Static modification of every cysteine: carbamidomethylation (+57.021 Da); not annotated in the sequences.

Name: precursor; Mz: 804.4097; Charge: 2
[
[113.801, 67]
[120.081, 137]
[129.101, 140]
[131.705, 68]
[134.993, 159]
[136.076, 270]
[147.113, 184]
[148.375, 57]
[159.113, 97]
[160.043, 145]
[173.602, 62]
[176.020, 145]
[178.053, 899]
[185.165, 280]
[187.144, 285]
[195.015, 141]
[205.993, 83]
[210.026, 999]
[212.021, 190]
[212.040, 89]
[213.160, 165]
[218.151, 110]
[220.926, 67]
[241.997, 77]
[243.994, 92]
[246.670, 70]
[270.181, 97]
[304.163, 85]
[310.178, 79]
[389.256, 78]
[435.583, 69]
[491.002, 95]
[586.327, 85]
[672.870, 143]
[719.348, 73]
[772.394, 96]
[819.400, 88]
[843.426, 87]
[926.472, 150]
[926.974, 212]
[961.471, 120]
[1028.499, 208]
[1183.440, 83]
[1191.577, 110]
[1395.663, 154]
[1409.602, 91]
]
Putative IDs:
1) IVGFYGQAGEYLYK (0.99)
PTMs: none
Chemical formula: C78H110N16O21
Explained intensity: 30%
Cleavages seen: 9 of 13
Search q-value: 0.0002
Peak identities:
* 185.165 = a2
* 136.076 = imm Y
* 1028.499 = y9
* 147.113 = y1
* 213.160 = b2
* 1395.663 = y12
* 129.101 = y1-H2O
* 120.081 = imm F
* 1191.577 = y10
* 270.181 = b3
* 772.394 = y6
* 819.400 = b8-NH3
* 843.426 = y7
* 586.327 = y4
* 310.178 = y2

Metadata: The specimen is from Arabidopsis thaliana. Sample details: material: flowers, immunoprecipitated. Protein digestion was performed with trypsin. Acquired on Q Exactive.